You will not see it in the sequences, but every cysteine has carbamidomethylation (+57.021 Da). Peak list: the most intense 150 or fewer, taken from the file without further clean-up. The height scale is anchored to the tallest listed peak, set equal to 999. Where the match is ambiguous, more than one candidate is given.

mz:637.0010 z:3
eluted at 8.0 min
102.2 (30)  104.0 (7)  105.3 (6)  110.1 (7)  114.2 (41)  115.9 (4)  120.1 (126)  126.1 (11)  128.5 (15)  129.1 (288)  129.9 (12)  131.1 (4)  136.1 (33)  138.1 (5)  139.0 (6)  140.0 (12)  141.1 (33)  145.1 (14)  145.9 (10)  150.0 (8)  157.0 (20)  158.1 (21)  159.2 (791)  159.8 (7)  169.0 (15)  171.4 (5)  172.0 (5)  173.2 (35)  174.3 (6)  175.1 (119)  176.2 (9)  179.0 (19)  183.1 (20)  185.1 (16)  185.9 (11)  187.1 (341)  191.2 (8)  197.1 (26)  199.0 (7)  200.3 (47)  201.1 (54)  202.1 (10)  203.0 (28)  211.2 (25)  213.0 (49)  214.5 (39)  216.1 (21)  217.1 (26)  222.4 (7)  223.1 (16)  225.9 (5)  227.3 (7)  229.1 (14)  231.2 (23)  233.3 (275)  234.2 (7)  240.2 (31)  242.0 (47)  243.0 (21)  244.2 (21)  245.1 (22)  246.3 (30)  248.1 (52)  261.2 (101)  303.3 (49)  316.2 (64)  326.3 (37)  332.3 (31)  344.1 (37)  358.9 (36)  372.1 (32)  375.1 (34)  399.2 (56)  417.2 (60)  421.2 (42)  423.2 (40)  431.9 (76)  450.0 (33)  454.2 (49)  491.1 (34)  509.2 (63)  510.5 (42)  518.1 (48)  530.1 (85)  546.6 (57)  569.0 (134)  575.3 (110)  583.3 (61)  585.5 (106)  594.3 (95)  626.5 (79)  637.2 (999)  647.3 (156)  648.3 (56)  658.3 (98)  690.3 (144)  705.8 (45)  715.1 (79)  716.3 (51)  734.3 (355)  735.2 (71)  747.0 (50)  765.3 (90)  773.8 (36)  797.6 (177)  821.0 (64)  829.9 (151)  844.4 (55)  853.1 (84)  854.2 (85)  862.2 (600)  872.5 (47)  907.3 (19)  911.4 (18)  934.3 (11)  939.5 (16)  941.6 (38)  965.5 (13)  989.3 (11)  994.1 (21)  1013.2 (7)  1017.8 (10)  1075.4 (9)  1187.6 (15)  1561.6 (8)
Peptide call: SVETLKEM[Oxidation]IKSGMNVAR
Match probability: 99%
Elemental formula: C79H141N23O27S2 | Theoretical neutral mass: 1907.9809 Da | Precursor error: +0.2 ppm | Share of listed intensity explained: 46% | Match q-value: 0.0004 | Order not fixed by the main ion series: E7-I9, G12-N14, V15-A16
Annotated peaks:
175.1	y1
173.2	y3(2+)
647.3	y6
734.3	y7
431.9	y8(2+)
626.5	y11(2+)
690.3	y12(2+)
747.0	y13(2+)
797.6	y14(2+)
862.2	y15(2+)
575.3	y15(3+)
911.4	y16(2+)
187.1	b2
316.2	b3
417.2	b4
530.1	b5
658.3	b6
157.0	y1-H2O
158.1	y1-NH3
844.4	y8-H2O
853.1	y15-H2O(2+)
569.0	y15-H2O(3+)
399.2	b4-H2O
159.2	a2
648.3	y6 iso1
735.2	y7 iso1

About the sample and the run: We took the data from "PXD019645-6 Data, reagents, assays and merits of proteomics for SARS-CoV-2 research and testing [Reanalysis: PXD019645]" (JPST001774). The protein sample was treated with trypsin for digestion. What were the spectra measured on? Orbitrap Fusion Lumos. Fragment masses are of low resolution, good to about 0.5 m/z.